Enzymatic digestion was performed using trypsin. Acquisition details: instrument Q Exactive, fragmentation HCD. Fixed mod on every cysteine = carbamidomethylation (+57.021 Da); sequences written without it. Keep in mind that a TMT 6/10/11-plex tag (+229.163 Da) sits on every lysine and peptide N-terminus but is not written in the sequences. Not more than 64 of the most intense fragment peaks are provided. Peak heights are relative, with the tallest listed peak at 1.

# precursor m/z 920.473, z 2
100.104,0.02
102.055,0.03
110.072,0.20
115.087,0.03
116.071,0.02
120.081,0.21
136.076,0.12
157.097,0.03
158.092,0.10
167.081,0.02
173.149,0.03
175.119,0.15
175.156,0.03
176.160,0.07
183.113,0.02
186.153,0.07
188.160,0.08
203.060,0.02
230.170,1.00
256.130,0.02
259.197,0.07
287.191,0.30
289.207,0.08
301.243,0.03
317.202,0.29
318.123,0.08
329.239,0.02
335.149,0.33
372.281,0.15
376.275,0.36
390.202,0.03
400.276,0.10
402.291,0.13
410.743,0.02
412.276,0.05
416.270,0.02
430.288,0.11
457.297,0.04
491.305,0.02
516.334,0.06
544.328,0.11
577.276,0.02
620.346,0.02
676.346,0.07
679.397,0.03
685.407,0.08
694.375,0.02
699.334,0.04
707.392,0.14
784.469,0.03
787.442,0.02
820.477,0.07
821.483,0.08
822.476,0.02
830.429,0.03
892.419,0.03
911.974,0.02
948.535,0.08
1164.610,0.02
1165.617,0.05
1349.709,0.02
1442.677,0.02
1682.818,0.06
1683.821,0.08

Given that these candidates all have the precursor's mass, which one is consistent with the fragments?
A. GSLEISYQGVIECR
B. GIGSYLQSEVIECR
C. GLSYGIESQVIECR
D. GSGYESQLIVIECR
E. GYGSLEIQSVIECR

GIGSYLQSEVIECR, candidate B. Tally of matched b and y ions: 6 for A, 13 for B, 9 for C, 6 for D and 7 for E.

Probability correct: 0.90
Fragment matches:
102.055 → imm E
136.076 → imm Y
158.092 → y1-17
175.119 → y1
230.170 → intact tag
259.197 → a1
287.191 → b1
318.123 → y2-17
335.149 → y2
372.281 → a2
400.276 → b2
457.297 → b3
516.334 → a4
544.328 → b4
577.276 → y4
676.346 → y5
679.397 → a5
707.392 → b5
820.477 → b6
892.419 → y7
948.535 → b7
1164.610 → b9